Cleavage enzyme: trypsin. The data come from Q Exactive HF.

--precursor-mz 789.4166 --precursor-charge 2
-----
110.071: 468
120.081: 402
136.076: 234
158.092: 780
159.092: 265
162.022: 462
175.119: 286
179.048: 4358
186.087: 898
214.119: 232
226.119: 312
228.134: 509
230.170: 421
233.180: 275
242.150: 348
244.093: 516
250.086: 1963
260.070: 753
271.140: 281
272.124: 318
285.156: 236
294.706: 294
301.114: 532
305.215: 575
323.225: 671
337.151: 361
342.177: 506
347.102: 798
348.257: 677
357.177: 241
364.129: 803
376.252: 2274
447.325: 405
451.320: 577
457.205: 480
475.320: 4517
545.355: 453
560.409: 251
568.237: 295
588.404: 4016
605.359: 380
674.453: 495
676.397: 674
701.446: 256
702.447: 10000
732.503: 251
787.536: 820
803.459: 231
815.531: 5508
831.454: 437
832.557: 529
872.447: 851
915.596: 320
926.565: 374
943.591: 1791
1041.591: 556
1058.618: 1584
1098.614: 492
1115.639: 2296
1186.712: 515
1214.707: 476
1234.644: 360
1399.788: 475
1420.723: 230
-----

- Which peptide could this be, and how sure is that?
  [TMTpro]-AVLNLQDGVNAC[Carbamidomethyl] (prob. 99%)

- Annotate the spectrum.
  179.048 [y(1)], 250.086 [y(2)], 364.129 [y(3)], 376.252 [b(1)], 475.320 [b(2)], 588.404 [b(3)], 702.447 [b(4)], 815.531 [b(5)], 943.591 [b(6)], 1058.618 [b(7)], 1115.639 [b(8)], 1214.707 [b(9)], 1399.788 [b(11)], 347.102 [y(3)-NH3], 926.565 [b(6)-NH3], 1041.591 [b(7)-NH3], 1098.614 [b(8)-NH3], 348.257 [a(1)], 447.325 [a(2)], 560.409 [a(3)], 674.453 [a(4)], 787.536 [a(5)], 915.596 [a(6)], 1186.712 [a(9)], 158.092 [NA-CO internal], 186.087 [NA internal], 214.119 [VN internal], 228.134 [LN internal], 242.150 [LQ internal], 244.093 [QD internal], 271.140 [GVN internal], 272.124 [DGV internal], 285.156 [VNA internal], 301.114 [QDG internal], 342.177 [GVNA internal], 357.177 [LQD internal], 305.215 [cleaved tag]

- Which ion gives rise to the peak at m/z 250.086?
  m/z 250.086 is y(2): the last 2 residues (AC), charge 1+.

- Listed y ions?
  y1, y2 and y3.

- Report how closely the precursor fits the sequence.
  The error is -1.1 ppm relative to the theoretical m/z of 789.4175.